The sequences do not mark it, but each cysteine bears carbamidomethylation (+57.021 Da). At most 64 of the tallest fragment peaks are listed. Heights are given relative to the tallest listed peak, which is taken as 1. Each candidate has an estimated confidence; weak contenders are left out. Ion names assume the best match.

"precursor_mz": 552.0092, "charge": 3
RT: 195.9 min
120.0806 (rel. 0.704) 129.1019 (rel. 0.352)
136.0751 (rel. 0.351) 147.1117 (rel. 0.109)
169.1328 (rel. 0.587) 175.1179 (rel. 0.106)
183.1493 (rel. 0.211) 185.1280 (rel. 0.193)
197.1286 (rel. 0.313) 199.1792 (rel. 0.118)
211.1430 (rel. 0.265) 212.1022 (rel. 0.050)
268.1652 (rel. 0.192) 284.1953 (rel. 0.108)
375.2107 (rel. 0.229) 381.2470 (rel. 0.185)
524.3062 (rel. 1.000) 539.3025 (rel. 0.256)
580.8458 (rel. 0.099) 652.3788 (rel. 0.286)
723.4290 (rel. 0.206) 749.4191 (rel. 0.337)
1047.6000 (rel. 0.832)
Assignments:
- y1, 175.1179
- y4, 539.3025
- y5, 652.3788
- y6, 723.4290
- y9, 1047.6000
- y9^2, 524.3062
- y10^2, 580.8458
- b2, 211.1430
- b4, 381.2470
- a2, 183.1493
- int PV-28, 169.1328
- int AI, 185.1280
- int PV, 197.1286
- int PN, 212.1022
- int PVA, 268.1652
- int VAI, 284.1953
Likeliest peptide: LPVAIIPNLAIHLNR (fairly confident); LPIAVIPNLAIHLNR (doubtful)
More than one peptide fits the precursor and some of the fragments.
PTMs: none
Explained intensity: 69%
Backbone bonds with an ion: 8 of 14
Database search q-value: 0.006
Protein match: Probable M18 family aminopeptidase 2 (apeB, Q88M44)
Location: 145-159
Neutral mass: 1653.006 Da

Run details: Derived from Pseudomonas putida KT2440. Sample conditions: strain: PaW85 (KT2440 isogenic); material: whole cells; genotype: rluA deletion; medium: M9 glucose + casamino acids; time: mid-log phase. Protein digestion was performed with trypsin. Instrument: LTQ Orbitrap XL.